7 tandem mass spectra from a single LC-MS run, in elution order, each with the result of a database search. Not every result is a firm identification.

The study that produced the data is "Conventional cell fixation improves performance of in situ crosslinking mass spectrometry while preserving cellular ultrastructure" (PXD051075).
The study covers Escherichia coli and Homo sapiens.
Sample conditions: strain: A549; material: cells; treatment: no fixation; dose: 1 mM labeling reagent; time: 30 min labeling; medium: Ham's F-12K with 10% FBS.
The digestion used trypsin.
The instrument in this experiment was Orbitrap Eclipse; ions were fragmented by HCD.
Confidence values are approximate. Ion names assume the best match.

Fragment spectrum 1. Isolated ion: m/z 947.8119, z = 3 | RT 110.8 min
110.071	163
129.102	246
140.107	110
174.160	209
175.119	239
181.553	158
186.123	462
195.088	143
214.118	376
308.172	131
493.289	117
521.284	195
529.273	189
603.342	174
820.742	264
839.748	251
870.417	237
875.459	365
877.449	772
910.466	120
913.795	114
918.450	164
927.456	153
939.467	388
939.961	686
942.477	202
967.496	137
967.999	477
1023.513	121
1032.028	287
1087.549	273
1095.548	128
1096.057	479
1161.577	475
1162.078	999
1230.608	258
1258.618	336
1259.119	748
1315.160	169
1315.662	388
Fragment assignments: nothing assigned
Best match: unidentified

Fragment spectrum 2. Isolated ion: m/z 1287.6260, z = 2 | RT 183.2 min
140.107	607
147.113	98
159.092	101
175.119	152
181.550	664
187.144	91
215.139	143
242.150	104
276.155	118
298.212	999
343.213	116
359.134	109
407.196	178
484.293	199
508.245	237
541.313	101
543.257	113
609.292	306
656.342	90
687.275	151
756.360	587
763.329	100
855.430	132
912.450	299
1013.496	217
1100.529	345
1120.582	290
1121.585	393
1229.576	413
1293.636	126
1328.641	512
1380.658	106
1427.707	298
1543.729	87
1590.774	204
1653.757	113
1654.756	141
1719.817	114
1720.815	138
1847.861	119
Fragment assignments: y1 = 147.11; imm W = 159.09; y2 = 276.16; b2 = 298.21; internal WGD = 359.13; y3 = 407.20; b3 = 484.29; y4 = 508.25; b4 = 541.31; internal K(+56.03)WGD = 543.26; y5 = 609.29; b5 = 656.34; y6 = 756.36; b8 = 855.43; y8 = 912.45; y9 = 1013.50; y10 = 1100.53; y11 = 1229.58; y12 = 1328.64; y13 = 1427.71; b14-H2O = 1543.73; y14 = 1590.77; b16 = 1719.82; b16 isotope = 1720.82; y17 = 1847.86
Best match: IK(+56.03)WGDAGAEYVVESTGVFTTMEK 0.90
Error: +0.6 ppm
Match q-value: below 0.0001
Source protein: Glyceraldehyde-3-phosphate dehydrogenase (GAPDH, P04406)

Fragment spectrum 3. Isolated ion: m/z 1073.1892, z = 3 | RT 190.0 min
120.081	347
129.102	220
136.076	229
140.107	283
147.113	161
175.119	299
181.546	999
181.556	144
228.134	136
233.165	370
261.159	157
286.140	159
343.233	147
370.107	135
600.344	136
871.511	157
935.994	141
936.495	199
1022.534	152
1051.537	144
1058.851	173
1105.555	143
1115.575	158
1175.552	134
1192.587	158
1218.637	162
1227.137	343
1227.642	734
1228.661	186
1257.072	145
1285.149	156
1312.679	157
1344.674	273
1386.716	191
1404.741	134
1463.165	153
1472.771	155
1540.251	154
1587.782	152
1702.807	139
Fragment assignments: imm F = 120.08; y1 = 175.12; y9 = 1022.53; y22-H2O++ = 1218.64; y22++ = 1227.64; y24-CH4SO++ = 1312.68; y24++ = 1344.67
Best match: NTDQASM(+15.99)PDNTAAQK(+57.02)VSHLLGINVTDFTR 0.30 / NTDQASM(+15.99)PD(+57.02)NTAAQKVSHLLGINVTDFTR 0.05
The doubt is over which residue is modified.

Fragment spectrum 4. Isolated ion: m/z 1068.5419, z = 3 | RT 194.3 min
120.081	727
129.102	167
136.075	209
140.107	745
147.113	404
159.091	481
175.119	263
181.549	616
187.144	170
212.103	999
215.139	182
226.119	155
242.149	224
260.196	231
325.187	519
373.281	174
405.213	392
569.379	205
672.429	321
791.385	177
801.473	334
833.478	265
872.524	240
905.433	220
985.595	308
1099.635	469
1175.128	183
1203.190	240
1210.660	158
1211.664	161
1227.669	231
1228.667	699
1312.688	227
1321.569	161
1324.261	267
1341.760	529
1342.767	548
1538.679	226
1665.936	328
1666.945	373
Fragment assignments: imm F = 120.08; y1-H2O = 129.10; imm Y = 136.08; y1 = 147.11; y3++ = 187.14; internal PN = 212.10; internal GK(+56.03) = 242.15; y2 = 260.20; internal PNI = 325.19; y3 = 373.28; b3 = 405.21; y6 = 672.43; y7 = 801.47; y14++ = 833.48; b8 = 905.43; y8 = 985.60; y9 = 1099.64; y10-H2O = 1210.66; y10-NH3 = 1211.66; y10 = 1228.67; y11 = 1341.76; y11 isotope = 1342.77; b15 = 1538.68; y14 = 1665.94; y14 isotope = 1666.95
Best match: YGK(+56.03)DATNVGDEGGFAPNILENK(+56.03)EGLELLK 0.40

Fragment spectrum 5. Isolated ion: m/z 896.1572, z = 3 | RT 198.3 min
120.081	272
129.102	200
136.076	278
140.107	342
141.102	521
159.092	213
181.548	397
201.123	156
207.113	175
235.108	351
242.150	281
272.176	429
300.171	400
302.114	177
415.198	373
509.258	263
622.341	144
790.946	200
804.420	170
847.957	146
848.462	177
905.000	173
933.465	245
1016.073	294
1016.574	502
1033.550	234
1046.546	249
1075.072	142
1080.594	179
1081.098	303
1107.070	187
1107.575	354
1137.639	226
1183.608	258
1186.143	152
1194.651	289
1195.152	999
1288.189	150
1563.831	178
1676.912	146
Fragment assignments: y1-H2O = 129.10; imm W = 159.09; a2 = 272.18; b2 = 300.17; b3 = 415.20; y5 = 509.26; y6 = 622.34; b18-H2O++ = 1080.59; b18-NH3++ = 1081.10; b13-NH3 = 1563.83
Best match: IWDLEGK(+56.03)IIVDELKQEVISTSSK 0.35

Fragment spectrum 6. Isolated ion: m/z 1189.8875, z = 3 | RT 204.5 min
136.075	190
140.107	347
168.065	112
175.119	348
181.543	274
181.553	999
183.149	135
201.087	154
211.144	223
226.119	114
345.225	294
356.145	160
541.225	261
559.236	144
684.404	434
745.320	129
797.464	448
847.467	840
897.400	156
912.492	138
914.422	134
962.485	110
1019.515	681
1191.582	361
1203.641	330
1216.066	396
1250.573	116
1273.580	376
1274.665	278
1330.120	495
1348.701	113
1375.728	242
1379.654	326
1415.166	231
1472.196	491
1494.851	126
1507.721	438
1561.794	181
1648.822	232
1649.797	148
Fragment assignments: imm Y = 136.08; y1 = 175.12; internal PL-CO = 183.15; b2 = 201.09; internal PL = 211.14; y3 = 345.23; b6-H2O = 541.23; b6 = 559.24; y6 = 684.40; y7 = 847.47; b10-NH3 = 897.40; b10 = 914.42; y9 = 1019.52; y10 = 1203.64; y11 = 1274.67; y12 = 1375.73; y14 = 1561.79; y15 = 1648.82
Best match: AEGSDVANAVLDGADC(+57.02)IM(+15.99)LSGETAK(+56.03)GDYPLEAVR as its M+1 isotope 0.25 / AEGSDVAN(+0.98)AVLDGADC(+57.02)IM(+15.99)LSGETAK(+56.03)GDYPLEAVR 0.15
A deamidated peptide is hard to tell from a heavier isotope of the unmodified one.

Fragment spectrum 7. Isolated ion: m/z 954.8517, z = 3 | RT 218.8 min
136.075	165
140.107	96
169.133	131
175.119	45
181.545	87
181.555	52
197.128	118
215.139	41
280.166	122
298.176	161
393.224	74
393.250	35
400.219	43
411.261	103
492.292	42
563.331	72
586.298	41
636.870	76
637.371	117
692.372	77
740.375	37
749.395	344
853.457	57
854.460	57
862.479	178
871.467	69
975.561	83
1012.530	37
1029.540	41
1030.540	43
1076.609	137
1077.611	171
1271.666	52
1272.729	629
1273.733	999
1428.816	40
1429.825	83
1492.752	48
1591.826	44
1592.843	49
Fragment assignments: imm Y = 136.08; internal VP-CO = 169.13; y1 = 175.12; internal VP = 197.13; internal TL = 215.14; internal PVT-H2O = 280.17; internal PVT = 298.18; y3 = 393.22; b4 = 400.22; internal PVTL = 411.26; y4 = 492.29; y5 = 563.33; b5 = 586.30; y12++ = 636.87; y12++ isotope = 637.37; y6 = 692.37; b7-H2O = 740.38; y7 = 749.40; b8-H2O = 853.46; b8-H2O isotope = 854.46; y8 = 862.48; b8 = 871.47; y9 = 975.56; b10 = 1029.54; b10 isotope = 1030.54; y10 = 1076.61; y10 isotope = 1077.61; b12 = 1271.67; y12 = 1272.73; y14 = 1428.82
Best match: GTGK(+56.03)WTAISALEYGVPVTLIGEAVFAR 0.85
Error: +0.2 ppm
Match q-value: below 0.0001
Source protein: 6-phosphogluconate dehydrogenase, decarboxylating (PGD, P52209)